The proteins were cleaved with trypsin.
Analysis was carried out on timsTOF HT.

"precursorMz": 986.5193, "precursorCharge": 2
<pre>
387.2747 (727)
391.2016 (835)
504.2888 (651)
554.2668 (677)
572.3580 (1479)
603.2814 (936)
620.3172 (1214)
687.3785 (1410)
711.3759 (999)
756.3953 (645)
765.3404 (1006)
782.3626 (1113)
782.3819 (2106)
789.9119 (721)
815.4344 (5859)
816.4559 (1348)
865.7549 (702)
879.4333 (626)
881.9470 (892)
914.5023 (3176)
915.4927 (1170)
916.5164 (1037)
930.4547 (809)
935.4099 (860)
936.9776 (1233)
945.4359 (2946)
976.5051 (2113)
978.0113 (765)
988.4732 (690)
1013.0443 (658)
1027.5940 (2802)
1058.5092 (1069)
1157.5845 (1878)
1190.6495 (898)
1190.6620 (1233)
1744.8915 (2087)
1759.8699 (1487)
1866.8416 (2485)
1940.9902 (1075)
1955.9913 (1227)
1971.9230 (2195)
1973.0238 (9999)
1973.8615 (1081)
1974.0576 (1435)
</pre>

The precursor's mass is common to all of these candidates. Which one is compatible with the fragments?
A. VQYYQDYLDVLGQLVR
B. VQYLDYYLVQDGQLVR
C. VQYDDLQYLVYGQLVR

B.

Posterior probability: 0.99
Ion assignments:
m/z 815.4344: y7
m/z 914.5023: y8
m/z 945.4359: b7
m/z 1027.5940: y9
m/z 1744.8915: y14
m/z 1157.5845: b9
m/z 572.3580: y5
m/z 687.3785: y6
m/z 936.9776: y15^2
m/z 782.3626: b6
m/z 1058.5092: b8
m/z 765.3404: b6-NH3
m/z 1190.6495: y10
m/z 391.2016: b3
m/z 978.0113: p-NH3^2
m/z 387.2747: y3
m/z 504.2888: b4